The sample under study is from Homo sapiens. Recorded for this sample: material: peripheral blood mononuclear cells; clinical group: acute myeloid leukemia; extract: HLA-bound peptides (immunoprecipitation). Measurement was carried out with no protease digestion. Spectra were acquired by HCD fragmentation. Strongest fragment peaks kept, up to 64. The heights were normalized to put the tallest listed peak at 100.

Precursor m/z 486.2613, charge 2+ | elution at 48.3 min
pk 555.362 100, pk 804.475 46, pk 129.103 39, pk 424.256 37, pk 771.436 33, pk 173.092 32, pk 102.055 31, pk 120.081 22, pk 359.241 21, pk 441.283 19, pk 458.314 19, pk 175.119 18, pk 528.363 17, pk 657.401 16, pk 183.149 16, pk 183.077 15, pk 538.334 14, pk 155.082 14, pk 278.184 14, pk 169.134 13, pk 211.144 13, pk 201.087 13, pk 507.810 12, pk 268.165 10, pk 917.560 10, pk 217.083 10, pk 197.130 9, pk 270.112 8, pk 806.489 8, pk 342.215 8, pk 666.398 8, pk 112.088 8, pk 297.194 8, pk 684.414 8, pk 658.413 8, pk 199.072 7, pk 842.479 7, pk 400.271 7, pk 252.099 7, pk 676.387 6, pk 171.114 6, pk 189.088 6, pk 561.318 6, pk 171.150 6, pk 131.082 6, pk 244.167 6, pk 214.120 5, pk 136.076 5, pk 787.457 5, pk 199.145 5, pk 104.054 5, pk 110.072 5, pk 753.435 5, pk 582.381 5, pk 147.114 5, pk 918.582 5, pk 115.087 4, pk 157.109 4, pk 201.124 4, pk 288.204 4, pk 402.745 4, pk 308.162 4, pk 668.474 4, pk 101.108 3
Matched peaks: 102.055 (a1), 112.088 (immonium R-NH3), 157.109 (y1-H2O), 169.134 (int. PV-CO), 171.114 (int. VA), 173.092 (a2), 175.119 (y1), 183.077 (b2-H2O), 189.088 (int. SE-CO), 197.130 (int. PV), 199.072 (int. SE-H2O), 201.087 (b2), 217.083 (int. SE), 268.165 (int. PVA), 270.112 (b3-H2O), 278.184 (y5 2+), 288.204 (y2), 342.215 (y3-NH3), 359.241 (y3), 441.283 (y4-NH3), 458.314 (y4), 538.334 (y5-NH3), 555.362 (y5), 666.398 (y6-H2O), 684.414 (y6), 753.435 (y7-H2O), 771.436 (y7), 842.479 (y8)
Peptide call: EASEPVALR
How sure: 0.99
Alternatives: nothing close
Precursor error: -0.3 ppm
Bond coverage: 8 of 8
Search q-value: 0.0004
Taxon: Homo sapiens